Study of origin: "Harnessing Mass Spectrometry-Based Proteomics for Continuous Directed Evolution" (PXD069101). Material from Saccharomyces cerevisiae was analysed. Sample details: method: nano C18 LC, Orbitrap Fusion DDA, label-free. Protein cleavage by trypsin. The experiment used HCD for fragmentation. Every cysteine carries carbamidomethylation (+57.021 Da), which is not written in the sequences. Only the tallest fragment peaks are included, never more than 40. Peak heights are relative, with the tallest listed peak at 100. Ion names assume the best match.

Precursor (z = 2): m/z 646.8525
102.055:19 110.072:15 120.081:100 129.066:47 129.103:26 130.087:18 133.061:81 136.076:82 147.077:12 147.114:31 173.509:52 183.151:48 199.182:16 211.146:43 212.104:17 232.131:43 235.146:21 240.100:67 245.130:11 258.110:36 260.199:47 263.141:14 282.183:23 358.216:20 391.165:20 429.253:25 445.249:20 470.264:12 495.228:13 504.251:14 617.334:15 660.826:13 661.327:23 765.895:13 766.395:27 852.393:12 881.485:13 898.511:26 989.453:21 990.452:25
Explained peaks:
* 102.055 = Imm-E
* 120.081 = Imm-F
* 133.061 = y1
* 136.076 = Imm-Y
* 199.182 = a2
* 232.131 = y2
* 282.183 = internal PLA
* 358.216 = internal FPL
* 391.165 = internal NEF
* 429.253 = internal FPLA
* 445.249 = internal PLAY
* 470.264 = b4
* 504.251 = internal LNEF
* 617.334 = b5
* 881.485 = b8-NH3
* 898.511 = b8
Best candidate: ILNEFPLAYVN
ID confidence: 99%
Alternatives: none
Modified residues: none
Calculated monoisotopic mass: 1291.6812 Da
Precursor mass error: +7.1 ppm
Cleavages seen: 5 of 10
Species: Saccharomyces cerevisiae
Termini: one end was not made by the enzyme
Residues the ladder does not order: I1-E4, P6-A8